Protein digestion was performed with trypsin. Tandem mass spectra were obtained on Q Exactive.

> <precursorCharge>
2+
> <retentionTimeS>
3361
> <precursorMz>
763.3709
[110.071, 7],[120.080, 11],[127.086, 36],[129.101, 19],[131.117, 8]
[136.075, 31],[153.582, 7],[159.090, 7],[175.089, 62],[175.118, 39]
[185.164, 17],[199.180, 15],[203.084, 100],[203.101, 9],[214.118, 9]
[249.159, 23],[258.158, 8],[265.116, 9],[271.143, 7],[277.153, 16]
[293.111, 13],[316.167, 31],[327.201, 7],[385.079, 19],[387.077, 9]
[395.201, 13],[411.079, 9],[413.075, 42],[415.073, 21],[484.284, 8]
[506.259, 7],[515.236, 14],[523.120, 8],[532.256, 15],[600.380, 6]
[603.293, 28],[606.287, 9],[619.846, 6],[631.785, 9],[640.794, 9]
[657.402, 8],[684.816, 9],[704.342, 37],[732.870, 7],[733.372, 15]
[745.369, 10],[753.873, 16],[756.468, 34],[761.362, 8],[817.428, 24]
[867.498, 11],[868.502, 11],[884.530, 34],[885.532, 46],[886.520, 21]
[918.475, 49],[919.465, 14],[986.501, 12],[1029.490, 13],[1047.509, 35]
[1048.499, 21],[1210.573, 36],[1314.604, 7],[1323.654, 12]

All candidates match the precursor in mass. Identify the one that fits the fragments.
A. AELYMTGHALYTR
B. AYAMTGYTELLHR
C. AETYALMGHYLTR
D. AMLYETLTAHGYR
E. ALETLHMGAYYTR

Option D. Series b and y, matched ions: 3 for A, 1 for B, 1 for C, 12 for D and 1 for E.

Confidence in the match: 99%
Explained peaks:
110.071 immonium H
136.075 immonium Y
175.089 a2
175.118 y1
203.084 b2
249.159 int(LY-CO)
265.116 int(YE-CO)
277.153 int(LY)
293.111 int(YE)
316.167 b3
395.201 y3
515.236 y4-NH3
532.256 y4
603.293 y5
704.342 y6
817.428 y7
918.475 y8
1029.490 y9-H2O
1047.509 y9
1210.573 y10
1323.654 y11